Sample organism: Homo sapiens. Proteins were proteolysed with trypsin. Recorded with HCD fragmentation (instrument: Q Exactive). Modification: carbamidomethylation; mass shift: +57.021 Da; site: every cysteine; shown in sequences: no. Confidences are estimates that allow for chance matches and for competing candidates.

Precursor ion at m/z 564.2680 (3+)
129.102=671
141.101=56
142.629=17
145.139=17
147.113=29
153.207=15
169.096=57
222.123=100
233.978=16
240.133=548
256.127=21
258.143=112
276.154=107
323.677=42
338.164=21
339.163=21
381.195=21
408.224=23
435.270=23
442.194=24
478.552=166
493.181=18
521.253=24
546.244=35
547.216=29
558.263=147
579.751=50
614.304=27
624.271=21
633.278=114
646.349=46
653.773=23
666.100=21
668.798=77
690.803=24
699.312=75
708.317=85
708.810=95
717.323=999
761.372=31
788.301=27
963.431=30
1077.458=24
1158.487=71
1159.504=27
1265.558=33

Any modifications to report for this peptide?
Nope.

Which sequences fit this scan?
EKPASTNSDDVRDEK (0.99)

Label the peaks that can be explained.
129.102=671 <y1-H2O>
141.101=56 <unknown>
142.629=17 <unknown>
145.139=17 <unknown>
147.113=29 <y1>
153.207=15 <unknown>
169.096=57 <b3-H2O^2>
222.123=100 <unknown>
233.978=16 <unknown>
240.133=548 <b2-H2O>
256.127=21 <int PAS>
258.143=112 <b2>
276.154=107 <y2>
323.677=42 <y5^2>
338.164=21 <b3-NH3>
339.163=21 <unknown>
381.195=21 <y6^2>
408.224=23 <b4-H2O>
435.270=23 <unknown>
442.194=24 <unknown>
478.552=166 <y13^3>
493.181=18 <unknown>
521.253=24 <y14^3>
546.244=35 <unknown>
547.216=29 <unknown>
558.263=147 <p-H2O^3>
579.751=50 <unknown>
614.304=27 <b6>
624.271=21 <y11-H2O^2>
633.278=114 <y11^2>
646.349=46 <y5>
653.773=23 <unknown>
666.100=21 <unknown>
668.798=77 <y12^2>
690.803=24 <unknown>
699.312=75 <b13-H2O^2>
708.317=85 <b13^2>
708.810=95 <y13-NH3^2>
717.323=999 <y13^2>
761.372=31 <y6>
788.301=27 <unknown>
963.431=30 <y8>
1077.458=24 <y9>
1158.487=71 <unknown>
1159.504=27 <unknown>
1265.558=33 <y11>